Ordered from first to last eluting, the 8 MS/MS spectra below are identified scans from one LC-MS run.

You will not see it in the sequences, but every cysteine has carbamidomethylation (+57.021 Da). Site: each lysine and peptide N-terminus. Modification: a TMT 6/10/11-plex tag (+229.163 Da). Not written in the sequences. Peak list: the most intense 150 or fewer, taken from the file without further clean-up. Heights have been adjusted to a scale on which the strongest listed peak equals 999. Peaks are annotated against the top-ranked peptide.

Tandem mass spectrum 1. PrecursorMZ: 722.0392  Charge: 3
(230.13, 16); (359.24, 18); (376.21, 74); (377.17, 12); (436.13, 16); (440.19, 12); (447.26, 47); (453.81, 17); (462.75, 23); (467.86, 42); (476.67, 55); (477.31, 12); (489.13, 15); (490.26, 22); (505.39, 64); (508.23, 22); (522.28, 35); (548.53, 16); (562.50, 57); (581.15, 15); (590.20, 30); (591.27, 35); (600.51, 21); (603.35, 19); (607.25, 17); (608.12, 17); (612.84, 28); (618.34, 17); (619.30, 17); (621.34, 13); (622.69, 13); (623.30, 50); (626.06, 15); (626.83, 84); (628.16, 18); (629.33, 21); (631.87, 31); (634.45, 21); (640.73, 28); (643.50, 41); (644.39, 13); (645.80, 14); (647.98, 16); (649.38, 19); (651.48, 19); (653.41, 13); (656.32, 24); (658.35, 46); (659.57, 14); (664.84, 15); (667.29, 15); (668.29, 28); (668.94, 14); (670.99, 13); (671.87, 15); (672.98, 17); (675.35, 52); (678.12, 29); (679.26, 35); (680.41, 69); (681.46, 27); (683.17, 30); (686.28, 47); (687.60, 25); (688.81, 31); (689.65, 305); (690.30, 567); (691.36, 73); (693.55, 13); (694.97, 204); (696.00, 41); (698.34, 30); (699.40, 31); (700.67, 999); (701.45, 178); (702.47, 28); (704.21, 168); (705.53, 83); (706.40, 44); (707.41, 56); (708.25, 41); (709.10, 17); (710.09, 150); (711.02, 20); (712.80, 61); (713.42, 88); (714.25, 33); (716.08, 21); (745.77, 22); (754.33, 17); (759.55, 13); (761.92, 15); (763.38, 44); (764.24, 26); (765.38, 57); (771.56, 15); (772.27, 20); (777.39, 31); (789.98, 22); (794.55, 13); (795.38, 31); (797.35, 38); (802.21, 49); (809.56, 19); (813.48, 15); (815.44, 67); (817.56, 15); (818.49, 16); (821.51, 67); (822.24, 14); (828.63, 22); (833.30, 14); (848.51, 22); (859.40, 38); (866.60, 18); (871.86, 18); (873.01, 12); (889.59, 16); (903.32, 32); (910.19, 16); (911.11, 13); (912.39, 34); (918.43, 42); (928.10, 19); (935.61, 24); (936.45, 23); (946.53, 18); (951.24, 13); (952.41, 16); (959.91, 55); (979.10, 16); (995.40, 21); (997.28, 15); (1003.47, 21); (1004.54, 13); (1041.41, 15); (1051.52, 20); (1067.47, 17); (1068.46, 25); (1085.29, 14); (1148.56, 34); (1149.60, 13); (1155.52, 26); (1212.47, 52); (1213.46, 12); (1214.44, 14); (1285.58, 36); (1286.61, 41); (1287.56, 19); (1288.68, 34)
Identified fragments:
* 522.28 = y4
* 765.38 = y7 +SGV
* 912.39 = y8 +M[Oxidation]
* 1155.52 = y10 +NE
* 1212.47 = y11 +G
* 675.35 = y12(2+) +H
* 918.43 = y18(2+)
* 815.44 = b7
* 626.83 = b11(2+)
* 700.67 = b12(2+) +M[Oxidation]
* 1213.46 = y11 M+1
Candidate: VAVTGGTHGNEM[Oxidation]SGVYLAR
Confidence in the match: 99%
Matched intensity: 22%
Stretches of unproven order: A2-T7, N10-E11, S13-V15, Y16-R19

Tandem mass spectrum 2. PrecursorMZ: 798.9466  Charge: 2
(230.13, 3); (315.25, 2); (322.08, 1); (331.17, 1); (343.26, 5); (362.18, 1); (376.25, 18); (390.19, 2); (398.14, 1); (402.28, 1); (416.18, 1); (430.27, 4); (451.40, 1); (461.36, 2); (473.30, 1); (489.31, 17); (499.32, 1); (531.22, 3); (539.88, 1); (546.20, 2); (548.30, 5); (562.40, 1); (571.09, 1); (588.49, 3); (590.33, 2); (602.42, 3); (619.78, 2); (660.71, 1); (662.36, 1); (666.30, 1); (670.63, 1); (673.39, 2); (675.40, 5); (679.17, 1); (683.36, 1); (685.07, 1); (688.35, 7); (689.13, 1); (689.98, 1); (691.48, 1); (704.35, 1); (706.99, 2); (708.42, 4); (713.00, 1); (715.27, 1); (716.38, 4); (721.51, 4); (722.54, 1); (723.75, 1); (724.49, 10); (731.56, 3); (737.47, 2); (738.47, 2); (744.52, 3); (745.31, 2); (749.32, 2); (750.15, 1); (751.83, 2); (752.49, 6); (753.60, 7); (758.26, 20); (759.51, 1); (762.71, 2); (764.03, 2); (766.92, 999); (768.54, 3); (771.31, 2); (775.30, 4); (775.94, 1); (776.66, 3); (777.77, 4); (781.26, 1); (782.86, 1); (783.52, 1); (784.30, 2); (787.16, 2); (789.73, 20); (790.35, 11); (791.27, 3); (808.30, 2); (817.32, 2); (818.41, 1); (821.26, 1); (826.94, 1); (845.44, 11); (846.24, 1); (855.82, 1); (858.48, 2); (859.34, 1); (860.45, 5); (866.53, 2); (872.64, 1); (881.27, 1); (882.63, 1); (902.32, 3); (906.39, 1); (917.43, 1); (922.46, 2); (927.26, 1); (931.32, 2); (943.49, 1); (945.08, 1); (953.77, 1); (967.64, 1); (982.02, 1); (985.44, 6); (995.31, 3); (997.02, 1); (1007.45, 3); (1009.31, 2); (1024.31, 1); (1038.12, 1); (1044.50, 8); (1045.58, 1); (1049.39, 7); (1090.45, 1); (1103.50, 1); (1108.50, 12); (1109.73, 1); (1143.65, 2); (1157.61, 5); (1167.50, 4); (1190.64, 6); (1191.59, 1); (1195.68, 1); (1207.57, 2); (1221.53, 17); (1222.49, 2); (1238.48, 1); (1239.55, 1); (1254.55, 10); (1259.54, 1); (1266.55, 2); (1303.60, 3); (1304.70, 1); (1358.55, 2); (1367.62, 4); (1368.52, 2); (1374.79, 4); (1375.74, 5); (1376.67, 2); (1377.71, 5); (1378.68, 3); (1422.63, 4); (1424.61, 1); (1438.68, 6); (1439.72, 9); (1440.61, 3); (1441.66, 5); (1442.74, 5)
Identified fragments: none
Candidate: LSCM[Oxidation]ANSVIK
Confidence in the match: 90%
Matched intensity: 0%
Stretches of unproven order: L1-K10

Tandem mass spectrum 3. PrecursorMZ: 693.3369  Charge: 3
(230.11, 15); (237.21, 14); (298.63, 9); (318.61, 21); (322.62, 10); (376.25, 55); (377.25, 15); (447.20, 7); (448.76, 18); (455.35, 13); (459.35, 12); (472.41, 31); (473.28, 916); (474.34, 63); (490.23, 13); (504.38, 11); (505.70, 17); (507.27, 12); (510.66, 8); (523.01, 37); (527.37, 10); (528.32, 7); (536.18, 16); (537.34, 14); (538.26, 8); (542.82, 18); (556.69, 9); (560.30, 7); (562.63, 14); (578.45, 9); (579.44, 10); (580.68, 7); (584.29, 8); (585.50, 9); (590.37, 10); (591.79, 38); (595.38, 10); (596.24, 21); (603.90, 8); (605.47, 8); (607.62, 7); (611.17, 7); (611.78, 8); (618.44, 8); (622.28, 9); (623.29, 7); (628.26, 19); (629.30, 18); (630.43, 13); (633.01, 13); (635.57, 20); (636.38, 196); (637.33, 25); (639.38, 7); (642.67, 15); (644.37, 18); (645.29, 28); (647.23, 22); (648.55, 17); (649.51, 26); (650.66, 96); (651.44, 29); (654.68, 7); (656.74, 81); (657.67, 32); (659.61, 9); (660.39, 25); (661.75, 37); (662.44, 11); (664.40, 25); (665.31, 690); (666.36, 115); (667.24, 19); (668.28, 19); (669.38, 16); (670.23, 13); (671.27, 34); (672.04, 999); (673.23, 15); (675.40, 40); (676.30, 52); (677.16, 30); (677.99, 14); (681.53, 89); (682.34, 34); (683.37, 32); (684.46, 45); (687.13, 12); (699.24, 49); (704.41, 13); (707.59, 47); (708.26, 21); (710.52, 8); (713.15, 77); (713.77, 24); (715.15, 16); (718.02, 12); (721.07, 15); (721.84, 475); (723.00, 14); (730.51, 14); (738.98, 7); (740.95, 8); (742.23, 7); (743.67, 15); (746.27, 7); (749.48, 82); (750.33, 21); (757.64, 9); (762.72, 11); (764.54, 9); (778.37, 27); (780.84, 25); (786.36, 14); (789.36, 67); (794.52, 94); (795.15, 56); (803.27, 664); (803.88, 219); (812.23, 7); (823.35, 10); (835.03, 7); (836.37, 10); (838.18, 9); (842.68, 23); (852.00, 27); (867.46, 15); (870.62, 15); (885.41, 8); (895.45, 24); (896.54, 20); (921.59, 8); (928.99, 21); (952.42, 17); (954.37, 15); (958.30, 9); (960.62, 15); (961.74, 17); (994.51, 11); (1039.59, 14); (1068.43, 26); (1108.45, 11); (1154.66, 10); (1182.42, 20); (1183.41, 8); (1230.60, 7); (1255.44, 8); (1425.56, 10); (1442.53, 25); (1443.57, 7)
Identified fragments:
* 376.25 = y1 +K
* 473.28 = y2 +P
* 636.38 = y3 +Y
* 749.48 = y4 +L
* 707.59 = y9(2+)
* 1068.43 = b6
* 591.79 = b7(2+) +N
* 1442.53 = b9 +M[Oxidation]L
* 721.84 = b9(2+)
* 803.27 = b10(2+) +Y
* 647.23 = b3-H2O
* 656.74 = b8-H2O(2+) or b8-NH3(2+)
* 665.31 = b3 or b8(2+)
* 794.52 = b10-H2O(2+) or b4
* 474.34 = y2 M+1
* 750.33 = y4 M+1
* 1443.57 = b9 M+1
Candidate: FCQECNNM[Oxidation]LYPK
Confidence in the match: 99%
Matched intensity: 49%
Stretches of unproven order: F1-Q3, E4-N6

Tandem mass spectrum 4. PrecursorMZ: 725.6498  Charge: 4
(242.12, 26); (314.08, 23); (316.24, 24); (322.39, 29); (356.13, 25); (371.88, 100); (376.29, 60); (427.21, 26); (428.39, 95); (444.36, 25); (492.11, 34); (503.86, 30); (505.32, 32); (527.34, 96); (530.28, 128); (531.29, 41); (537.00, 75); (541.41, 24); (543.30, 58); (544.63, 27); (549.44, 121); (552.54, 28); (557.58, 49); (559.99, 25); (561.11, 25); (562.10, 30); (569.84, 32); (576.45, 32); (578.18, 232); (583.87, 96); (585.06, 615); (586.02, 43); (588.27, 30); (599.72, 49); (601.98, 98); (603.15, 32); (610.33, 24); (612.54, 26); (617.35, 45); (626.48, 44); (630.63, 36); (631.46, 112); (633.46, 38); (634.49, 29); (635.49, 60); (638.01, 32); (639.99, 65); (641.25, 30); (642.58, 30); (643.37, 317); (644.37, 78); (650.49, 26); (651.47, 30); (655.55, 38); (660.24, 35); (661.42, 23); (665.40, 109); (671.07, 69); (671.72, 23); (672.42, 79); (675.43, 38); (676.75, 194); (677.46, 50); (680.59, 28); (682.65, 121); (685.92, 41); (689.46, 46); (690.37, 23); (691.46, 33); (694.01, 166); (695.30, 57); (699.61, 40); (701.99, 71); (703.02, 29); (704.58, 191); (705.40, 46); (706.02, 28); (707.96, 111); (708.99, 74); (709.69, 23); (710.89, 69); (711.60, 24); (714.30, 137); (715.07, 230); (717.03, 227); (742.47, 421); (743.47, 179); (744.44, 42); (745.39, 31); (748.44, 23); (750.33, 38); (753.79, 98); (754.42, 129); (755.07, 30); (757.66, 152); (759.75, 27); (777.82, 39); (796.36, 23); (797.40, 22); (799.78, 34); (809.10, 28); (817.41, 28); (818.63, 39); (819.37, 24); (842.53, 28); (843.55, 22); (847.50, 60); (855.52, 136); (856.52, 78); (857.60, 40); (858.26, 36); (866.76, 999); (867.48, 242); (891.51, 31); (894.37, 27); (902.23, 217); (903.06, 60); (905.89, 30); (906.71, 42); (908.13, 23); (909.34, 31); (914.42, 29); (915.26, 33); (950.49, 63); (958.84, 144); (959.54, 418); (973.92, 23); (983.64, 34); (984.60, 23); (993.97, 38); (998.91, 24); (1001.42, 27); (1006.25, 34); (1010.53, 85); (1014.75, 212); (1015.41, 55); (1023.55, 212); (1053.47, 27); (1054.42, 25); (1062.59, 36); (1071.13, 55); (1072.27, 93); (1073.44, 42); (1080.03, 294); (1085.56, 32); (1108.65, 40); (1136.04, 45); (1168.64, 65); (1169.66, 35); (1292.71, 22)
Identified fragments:
* 588.27 = y4
* 675.43 = y5 +S
* 753.79 = y13(2+)
* 866.76 = y15(2+) +PQ
* 578.18 = y15(3+)
* 902.23 = y16(2+) +A
* 601.98 = y16(3+)
* 958.84 = y17(2+) +N
* 682.65 = y18(3+) +Q
* 1080.03 = y19(2+) +L
* 530.28 = b3 +SVN
* 643.37 = b4 +L
* 742.47 = b5 +V
* 371.88 = b5(2+)
* 855.52 = b6 +L
* 428.39 = b6(2+)
* 983.64 = b7 +Q
* 549.44 = b8(2+) +N
* 585.06 = b9(2+) +A
* 531.29 = b3 M+1
* 644.37 = b4 M+1
* 743.47 = b5 M+1
* 856.52 = b6 M+1
* 984.60 = b7 M+1
Candidate: SVNLVLQNAPQPHSLPAQTSHYLR
Confidence in the match: 99%
Matched intensity: 39%
Stretches of unproven order: S1-N3, P10-Q11, P12-T19, H21-R24

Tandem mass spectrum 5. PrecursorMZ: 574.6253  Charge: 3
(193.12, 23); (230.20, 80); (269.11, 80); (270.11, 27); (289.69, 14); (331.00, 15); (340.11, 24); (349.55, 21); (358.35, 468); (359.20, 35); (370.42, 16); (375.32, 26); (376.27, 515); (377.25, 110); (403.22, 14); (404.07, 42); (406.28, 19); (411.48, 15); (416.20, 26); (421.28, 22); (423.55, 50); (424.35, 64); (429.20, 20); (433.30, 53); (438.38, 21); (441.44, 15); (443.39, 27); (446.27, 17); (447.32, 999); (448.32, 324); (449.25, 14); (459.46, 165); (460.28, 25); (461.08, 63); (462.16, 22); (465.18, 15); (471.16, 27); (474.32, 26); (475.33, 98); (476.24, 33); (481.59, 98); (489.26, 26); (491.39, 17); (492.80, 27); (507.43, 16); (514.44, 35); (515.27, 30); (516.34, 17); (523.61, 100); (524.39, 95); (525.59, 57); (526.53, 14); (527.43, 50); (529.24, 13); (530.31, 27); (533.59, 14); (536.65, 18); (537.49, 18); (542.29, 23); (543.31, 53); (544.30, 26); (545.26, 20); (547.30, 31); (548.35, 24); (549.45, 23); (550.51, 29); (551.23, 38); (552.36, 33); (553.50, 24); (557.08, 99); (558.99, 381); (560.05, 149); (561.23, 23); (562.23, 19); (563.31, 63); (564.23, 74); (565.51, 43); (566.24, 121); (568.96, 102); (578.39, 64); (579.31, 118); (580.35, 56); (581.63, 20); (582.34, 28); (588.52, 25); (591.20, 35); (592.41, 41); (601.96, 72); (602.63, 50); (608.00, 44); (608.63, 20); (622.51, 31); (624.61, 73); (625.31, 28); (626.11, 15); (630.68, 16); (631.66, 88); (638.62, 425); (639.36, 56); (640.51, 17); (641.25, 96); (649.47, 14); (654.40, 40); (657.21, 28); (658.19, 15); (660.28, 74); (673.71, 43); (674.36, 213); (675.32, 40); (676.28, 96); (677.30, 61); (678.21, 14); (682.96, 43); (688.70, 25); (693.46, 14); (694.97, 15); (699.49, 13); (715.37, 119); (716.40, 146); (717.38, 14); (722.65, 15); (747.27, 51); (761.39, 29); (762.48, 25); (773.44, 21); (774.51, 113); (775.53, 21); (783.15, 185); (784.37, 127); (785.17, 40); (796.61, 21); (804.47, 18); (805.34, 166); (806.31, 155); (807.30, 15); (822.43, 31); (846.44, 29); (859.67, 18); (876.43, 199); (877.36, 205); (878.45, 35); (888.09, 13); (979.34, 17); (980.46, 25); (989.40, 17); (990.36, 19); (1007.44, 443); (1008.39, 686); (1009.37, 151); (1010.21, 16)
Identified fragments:
* 376.27 = y1 +K
* 447.32 = y2 +A
* 578.39 = y3 +M
* 715.37 = y4 +H
* 846.44 = y5 +M
* 459.46 = y6(2+) +A
* 523.61 = y7(2+) +E
* 416.20 = b1 +W
* 547.30 = b2 +M
* 676.28 = b3 +E
* 805.34 = b4 +E
* 876.43 = b5 +A
* 1007.44 = b6 +M
* 638.62 = b8(2+) +HM
* 579.31 = y8-H2O(2+)
* 358.35 = y4(2+) or y1-H2O
* 568.96 = p-H2O(3+)
* 377.25 = y1 M+1
* 448.32 = y2 M+1
Candidate: WMEEAMHMAK
Confidence in the match: 99%
Matched intensity: 41%
Stretches of unproven order: none

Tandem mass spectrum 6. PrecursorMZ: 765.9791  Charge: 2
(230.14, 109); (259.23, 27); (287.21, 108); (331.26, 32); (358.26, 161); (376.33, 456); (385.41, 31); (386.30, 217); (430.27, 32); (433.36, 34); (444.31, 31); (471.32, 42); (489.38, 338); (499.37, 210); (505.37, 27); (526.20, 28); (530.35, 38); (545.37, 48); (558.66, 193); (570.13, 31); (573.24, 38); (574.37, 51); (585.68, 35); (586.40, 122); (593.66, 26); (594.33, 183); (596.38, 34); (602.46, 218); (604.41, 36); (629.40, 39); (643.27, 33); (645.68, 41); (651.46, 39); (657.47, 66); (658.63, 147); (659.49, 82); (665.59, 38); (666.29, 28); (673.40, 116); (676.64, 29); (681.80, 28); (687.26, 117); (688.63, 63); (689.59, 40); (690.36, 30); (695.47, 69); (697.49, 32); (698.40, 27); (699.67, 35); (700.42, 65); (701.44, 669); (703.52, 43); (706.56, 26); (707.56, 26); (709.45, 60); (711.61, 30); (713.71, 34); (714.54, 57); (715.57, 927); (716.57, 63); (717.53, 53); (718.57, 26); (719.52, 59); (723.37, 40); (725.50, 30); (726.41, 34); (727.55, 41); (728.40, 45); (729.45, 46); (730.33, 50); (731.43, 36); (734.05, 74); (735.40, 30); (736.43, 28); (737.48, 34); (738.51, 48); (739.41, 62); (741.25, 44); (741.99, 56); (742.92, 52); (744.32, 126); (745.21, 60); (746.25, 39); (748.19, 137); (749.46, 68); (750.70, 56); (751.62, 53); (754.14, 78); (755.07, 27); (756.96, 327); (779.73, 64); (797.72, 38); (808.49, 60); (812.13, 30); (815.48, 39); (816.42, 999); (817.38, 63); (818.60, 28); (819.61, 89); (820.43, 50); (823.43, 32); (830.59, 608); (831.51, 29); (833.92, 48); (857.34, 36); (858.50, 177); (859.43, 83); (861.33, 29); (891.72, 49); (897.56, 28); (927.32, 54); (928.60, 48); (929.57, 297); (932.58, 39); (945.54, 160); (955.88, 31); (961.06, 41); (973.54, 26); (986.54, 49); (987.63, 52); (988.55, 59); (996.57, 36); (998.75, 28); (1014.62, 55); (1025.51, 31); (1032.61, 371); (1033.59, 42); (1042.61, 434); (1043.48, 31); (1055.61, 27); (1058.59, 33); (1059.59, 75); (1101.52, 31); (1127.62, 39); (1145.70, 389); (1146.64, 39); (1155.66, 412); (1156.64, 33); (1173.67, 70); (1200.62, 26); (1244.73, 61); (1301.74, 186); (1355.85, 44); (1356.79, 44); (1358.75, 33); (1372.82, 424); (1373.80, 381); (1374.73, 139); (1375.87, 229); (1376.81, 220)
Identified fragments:
* 376.33 = y1 +K
* 489.38 = y2 +L
* 602.46 = y3 +L
* 715.57 = y4 +L
* 830.59 = y5 +D
* 945.54 = y6 +D
* 1032.61 = y7 +S
* 1145.70 = y8 +L
* 1244.73 = y9 +V
* 287.21 = b1 +G
* 386.30 = b2 +V
* 499.37 = b3 +L
* 586.40 = b4 +S
* 701.44 = b5 +D
* 816.42 = b6 +D
* 929.57 = b7 +L
* 1042.61 = b8 +L
* 1155.66 = b9 +L
* 697.49 = y4-H2O
* 928.60 = y6-NH3
* 259.23 = a1
* 673.40 = a5
* 358.26 = a2 or y1-H2O
* 756.96 = p-H2O(2+)
* 716.57 = y4 M+1
* 817.38 = b6 M+1
* 831.51 = y5 M+1
* 1033.59 = y7 M+1
* 1043.48 = b8 M+1
* 1146.64 = y8 M+1
* 1156.64 = b9 M+1
Candidate: GVLSDDLLLK
Confidence in the match: 99%
Matched intensity: 52%
Stretches of unproven order: none

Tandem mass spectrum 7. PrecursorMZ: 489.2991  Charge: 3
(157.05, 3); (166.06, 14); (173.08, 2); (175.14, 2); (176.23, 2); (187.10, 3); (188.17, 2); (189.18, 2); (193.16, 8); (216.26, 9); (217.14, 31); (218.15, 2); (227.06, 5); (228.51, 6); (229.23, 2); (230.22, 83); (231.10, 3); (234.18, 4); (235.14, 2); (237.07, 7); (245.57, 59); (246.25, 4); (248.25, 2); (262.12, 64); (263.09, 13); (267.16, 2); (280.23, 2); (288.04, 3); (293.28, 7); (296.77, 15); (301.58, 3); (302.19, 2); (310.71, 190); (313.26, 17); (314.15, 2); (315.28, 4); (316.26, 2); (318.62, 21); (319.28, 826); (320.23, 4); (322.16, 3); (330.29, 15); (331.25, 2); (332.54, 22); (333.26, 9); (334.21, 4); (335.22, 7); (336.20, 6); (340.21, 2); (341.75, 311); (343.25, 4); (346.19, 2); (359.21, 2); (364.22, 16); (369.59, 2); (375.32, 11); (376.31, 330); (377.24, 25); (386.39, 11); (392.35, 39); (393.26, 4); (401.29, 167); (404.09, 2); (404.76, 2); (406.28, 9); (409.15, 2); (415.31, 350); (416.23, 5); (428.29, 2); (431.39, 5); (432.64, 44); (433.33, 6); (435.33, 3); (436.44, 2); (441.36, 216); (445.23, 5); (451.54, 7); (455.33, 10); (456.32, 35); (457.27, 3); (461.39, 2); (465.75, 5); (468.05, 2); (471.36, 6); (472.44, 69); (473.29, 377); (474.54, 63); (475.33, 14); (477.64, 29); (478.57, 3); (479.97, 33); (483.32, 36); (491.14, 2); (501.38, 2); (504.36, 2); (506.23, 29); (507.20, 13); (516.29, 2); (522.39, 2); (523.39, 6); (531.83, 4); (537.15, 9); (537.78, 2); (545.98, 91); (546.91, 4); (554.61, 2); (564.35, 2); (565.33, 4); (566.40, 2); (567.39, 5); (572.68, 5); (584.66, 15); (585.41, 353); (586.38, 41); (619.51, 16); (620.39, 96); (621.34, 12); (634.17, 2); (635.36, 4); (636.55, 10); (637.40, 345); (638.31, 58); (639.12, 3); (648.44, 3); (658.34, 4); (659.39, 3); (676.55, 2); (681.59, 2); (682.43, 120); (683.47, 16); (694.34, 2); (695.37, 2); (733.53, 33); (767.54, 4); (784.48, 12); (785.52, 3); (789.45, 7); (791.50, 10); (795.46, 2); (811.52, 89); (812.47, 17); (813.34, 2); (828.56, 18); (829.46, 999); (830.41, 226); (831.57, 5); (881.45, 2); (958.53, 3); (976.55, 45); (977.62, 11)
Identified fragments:
* 376.31 = y1 +K
* 245.57 = y2(2+) +N
* 637.40 = y3 +F
* 319.28 = y3(2+)
* 441.36 = y5(2+) +PF
* 456.32 = b2 +LI
* 585.41 = b3 +E
* 682.43 = b4 +P
* 341.75 = b4(2+)
* 829.46 = b5 +F
* 415.31 = b5(2+)
* 976.55 = b6 +F
* 545.98 = b7(2+) +N
* 473.29 = y2-NH3
* 620.39 = y3-NH3
* 811.52 = b5-H2O
* 479.97 = b6-H2O(2+)
* 483.32 = p-H2O(3+)
* 377.24 = y1 M+1
* 457.27 = b2 M+1
* 586.38 = b3 M+1
* 621.34 = y3-NH3 M+1
* 638.31 = y3 M+1
* 683.47 = b4 M+1
* 812.47 = b5-H2O M+1
* 830.41 = b5 M+1
* 977.62 = b6 M+1
Candidate: LIEPFFNK
Confidence in the match: 99%
Matched intensity: 78%
Stretches of unproven order: L1-I2

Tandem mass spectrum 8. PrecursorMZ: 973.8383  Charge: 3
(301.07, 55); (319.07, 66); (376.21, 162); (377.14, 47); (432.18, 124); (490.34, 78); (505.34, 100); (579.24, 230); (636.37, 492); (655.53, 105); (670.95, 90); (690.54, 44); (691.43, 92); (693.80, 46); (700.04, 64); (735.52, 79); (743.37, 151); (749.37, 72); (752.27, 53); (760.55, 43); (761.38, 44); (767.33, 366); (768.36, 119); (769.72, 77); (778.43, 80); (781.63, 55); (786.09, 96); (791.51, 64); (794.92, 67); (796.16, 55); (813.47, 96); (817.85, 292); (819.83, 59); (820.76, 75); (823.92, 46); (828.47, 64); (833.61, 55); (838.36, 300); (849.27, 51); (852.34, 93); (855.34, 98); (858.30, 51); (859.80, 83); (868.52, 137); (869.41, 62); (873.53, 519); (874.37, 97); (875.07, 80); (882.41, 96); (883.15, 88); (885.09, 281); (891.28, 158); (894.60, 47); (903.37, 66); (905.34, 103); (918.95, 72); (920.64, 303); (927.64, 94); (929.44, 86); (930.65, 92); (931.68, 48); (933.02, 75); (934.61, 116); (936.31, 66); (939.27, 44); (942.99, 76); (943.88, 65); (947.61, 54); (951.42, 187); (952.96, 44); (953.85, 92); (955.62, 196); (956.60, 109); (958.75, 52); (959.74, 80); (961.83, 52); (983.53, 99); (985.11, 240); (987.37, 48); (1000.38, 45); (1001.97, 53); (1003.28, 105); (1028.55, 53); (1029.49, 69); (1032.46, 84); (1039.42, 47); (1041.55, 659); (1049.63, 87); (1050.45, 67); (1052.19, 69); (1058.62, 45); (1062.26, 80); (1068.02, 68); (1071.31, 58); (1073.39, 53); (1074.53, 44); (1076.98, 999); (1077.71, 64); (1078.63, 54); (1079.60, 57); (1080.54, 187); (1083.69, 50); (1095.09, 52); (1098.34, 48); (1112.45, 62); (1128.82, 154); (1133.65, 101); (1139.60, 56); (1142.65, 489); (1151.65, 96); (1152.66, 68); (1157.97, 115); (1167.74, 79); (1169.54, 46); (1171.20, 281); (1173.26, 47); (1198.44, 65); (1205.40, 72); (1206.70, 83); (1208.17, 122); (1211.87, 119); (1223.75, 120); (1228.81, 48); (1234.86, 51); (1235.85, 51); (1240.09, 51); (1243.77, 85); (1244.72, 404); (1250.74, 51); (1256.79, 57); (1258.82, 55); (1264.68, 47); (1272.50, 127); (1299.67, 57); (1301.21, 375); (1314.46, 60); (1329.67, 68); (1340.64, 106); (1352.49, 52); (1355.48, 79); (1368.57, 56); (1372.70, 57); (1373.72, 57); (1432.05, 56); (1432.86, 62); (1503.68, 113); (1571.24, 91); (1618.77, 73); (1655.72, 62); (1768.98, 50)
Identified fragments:
* 319.07 = y3 +GSR
* 432.18 = y4 +L
* 579.24 = y5 +F
* 636.37 = y6 +G
* 767.33 = y7 +M
* 838.36 = y8 +A
* 951.42 = y9 +L
* 1080.54 = y10 +E
* 1151.65 = y11 +A
* 1264.68 = y12 +L
* 855.34 = b7
* 983.53 = b8 +Q
* 1340.64 = b11 +EEV
* 670.95 = b11(2+)
* 1655.72 = b14 +EGE
* 1768.98 = b15 +L
* 885.09 = b15(2+)
* 920.64 = b16(2+) +A
* 985.11 = b17(2+) +E
* 1041.55 = b18(2+) +L
* 1142.65 = b20(2+) +AM
* 1171.20 = b21(2+) +G
* 1244.72 = b22(2+) +F
* 1301.21 = b23(2+) +L
* 1329.67 = b24(2+) +G
* 1076.98 = b19(2+) or y20(2+)
* 1152.66 = y11 M+1
Candidate: APGTVLSQEEVEGELAELAMGFLGSR
Confidence in the match: 99%
Matched intensity: 41%
Stretches of unproven order: A1-S7, E9-V11, E12-E14, S25-R26

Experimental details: The sample was sourced from Homo sapiens. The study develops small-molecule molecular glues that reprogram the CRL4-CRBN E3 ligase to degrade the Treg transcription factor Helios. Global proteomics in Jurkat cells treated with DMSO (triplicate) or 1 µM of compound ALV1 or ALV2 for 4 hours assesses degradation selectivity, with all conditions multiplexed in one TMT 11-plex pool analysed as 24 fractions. The protein sample was treated with trypsin for digestion. MS2 spectra: CID, acquired on Orbitrap Fusion Lumos. Expect fragment mass errors of up to 0.5 m/z.